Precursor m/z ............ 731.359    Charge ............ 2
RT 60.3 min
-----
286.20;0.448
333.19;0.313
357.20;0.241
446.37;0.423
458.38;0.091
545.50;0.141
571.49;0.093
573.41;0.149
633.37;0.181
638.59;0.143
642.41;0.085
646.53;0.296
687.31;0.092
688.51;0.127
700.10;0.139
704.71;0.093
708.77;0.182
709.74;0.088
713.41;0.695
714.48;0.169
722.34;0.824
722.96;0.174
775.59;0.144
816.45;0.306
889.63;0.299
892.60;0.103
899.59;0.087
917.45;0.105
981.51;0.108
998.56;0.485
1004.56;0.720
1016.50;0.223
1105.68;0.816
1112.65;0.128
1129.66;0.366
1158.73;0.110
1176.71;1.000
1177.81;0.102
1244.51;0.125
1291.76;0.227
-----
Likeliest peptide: (cam)-LDATDNETVIDAK
How sure: highly likely, 85%
Alternative assignments: another sequence or form - less likely, 15%
PTMs: carbamidomethylation on the N-terminus
Molecular formula: C60H100N16O26
Theoretical neutral mass: 1460.6995 Da
Protein match: Dihydroorotase (pyrC, P25995)
Location: 35-47
Species: Bacillus subtilis
Peaks accounted for:
mz,ion
286.20,b2
333.19,y3
357.20,b3
446.37,y4
458.38,b4
545.50,y5
573.41,b5
646.53,y6
687.31,b6
722.34,precursor-H2O++
775.59,y7
816.45,b7
889.63,y8
899.59,b8-H2O
917.45,b8
998.56,b9-H2O
1004.56,y9
1016.50,b9
1105.68,y10
1112.65,b10-NH3
1129.66,b10
1158.73,y11-H2O
1176.71,y11
1177.81,y11 isotope
1291.76,y12

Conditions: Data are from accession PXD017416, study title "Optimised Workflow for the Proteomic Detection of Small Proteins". Taxon: Bacillus subtilis subsp. subtilis str. 168. The sample: strain: 168 trp+; material: cells; extract: trypsin digest; method: LTQ Orbitrap Elite, CID. Proteins were subjected to digestion with trypsin. These are CID spectra. MS2 resolution: low (0.5 m/z tolerance).